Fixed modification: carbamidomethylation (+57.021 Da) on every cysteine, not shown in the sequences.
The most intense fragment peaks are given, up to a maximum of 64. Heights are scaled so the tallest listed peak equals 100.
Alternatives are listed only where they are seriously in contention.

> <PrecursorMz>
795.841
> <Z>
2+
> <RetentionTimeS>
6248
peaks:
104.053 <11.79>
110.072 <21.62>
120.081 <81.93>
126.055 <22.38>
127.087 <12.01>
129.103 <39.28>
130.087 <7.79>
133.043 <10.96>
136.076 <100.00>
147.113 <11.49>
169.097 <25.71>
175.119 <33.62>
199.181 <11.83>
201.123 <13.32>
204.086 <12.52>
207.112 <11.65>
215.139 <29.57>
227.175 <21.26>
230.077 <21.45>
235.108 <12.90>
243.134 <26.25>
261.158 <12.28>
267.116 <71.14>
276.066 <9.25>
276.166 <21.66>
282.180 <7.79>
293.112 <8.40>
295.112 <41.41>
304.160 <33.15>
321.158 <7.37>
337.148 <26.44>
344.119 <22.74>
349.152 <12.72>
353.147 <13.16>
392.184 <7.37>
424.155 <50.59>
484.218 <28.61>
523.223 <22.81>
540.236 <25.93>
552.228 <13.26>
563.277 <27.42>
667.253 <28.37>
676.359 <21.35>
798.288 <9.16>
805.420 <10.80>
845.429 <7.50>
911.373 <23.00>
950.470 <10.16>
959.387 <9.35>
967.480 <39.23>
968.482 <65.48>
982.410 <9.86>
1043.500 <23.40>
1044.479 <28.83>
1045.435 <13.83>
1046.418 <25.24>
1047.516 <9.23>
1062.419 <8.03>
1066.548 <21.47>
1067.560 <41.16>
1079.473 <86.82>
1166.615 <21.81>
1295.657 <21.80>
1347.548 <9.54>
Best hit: FSGGYPALMDCMNK [very strong]
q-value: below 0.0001
Residues the ladder does not order: F1-S2, C11-M12
Annotation: {"104.05": "M immonium", "120.08": "F immonium", "129.10": "y(1)-H2O", "130.09": "y(1)-NH3", "133.04": "C(cam) immonium", "136.08": "Y immonium", "147.11": "y(1)", "207.11": "a(2)", "235.11": "b(2)", "261.16": "y(2)", "282.18": "int PAL", "321.16": "a(4)", "349.15": "b(4)", "540.24": "y(9)++", "552.23": "y(4)", "667.25": "y(5)", "798.29": "y(6)", "911.37": "y(7)", "982.41": "y(8)", "1079.47": "y(9)"}
Probable second peptide in the scan: MYEVVYQIGTETR [z=2] - y(1) 175.12, y(2) 276.17, b(2) 295.11, b(3) 424.16, b(4) 523.22, y(5) 563.28, y(6) 676.36, y(8) 967.48, y(9) 1066.55

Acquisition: Sample organism: Homo sapiens. Experimental condition: material: tumor tissue; clinical group: papillary craniopharyngioma. The peptides result from digestion with trypsin. Peptides were fragmented with HCD and the spectra were recorded on Q Exactive Plus.